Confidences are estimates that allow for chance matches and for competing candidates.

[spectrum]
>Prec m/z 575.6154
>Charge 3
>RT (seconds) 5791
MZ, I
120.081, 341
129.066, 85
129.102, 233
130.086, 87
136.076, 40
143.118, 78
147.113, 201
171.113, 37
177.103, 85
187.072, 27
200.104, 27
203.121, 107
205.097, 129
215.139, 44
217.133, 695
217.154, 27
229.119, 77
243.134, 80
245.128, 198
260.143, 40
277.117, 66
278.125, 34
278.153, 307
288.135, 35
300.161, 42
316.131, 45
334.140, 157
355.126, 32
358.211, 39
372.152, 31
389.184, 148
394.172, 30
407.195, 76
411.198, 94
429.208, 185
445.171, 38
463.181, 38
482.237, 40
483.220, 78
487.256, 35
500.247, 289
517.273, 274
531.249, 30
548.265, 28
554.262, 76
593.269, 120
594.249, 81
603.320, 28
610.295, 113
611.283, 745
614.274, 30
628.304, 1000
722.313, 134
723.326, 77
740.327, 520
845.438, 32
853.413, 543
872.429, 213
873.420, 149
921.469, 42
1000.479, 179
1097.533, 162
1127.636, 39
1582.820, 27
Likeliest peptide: KGNEAQPFLEGFEMK
Assignment confidence: confident, 99%
Runners-up: none
PTMs: none
Molecular formula: C77H117N19O24S
Theoretical neutral mass: 1723.8240 Da
Mass error: +0.2 ppm
Share of listed intensity explained: 84%
Backbone bonds with an ion: 11 of 14
Interpreted peaks: 120.081 [immonium F], 129.102 [y_1-H2O], 130.086 [y_1-NH3], 147.113 [y_1], 177.103 [internal GF-CO], 187.072 [internal EG], 200.104 [internal AQ], 205.097 [internal GF], 215.139 [internal LE-CO], 217.133 [internal PF-CO], 243.134 [internal LE], 245.128 [internal PF], 260.143 [y_2-H2O], 277.117 [internal FE], 278.153 [y_2], 316.131 [internal EGF-H2O], 334.140 [internal EGF], 358.211 [internal PFL], 372.152 [internal GNEA], 389.184 [y_3-H2O], 407.195 [y_3], 411.198 [b_4-H2O], 429.208 [b_4], 463.181 [internal EGFE], 482.237 [b_5-H2O], 483.220 [b_5-NH3], 487.256 [internal PFLE], 500.247 [b_5], 554.262 [y_4], 593.269 [y_5-H2O], 610.295 [b_6-H2O], 611.283 [y_5], 628.304 [b_6], 722.313 [y_6-H2O], 740.327 [y_6], 853.413 [y_7], 872.429 [b_8], 1000.479 [y_8], 1097.533 [y_9]

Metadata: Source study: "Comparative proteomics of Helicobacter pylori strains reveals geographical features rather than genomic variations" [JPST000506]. Sample conditions: organism: Helicobacter pylori. Proteins were subjected to digestion with trypsin.